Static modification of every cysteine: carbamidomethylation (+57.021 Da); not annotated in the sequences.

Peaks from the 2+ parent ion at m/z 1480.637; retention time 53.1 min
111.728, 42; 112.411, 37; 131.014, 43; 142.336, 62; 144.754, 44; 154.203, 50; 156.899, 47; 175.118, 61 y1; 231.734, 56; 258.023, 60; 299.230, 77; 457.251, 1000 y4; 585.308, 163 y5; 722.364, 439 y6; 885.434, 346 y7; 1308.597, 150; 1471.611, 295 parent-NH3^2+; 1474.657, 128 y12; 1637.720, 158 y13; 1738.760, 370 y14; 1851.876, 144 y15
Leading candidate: NDDYDNEEILTYEEMSLYHQPANR selected as M+1 [90%]
Modifications: none
Theoretical neutral mass: 2958.2614 Da
Bonds covered: 9 of 23
Protein's organism: Homo sapiens
Precursor neutral mass: 2959.259 Da (M+1 peak)

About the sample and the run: Species: Homo sapiens. The protease used was trypsin. The experiment used HCD for fragmentation.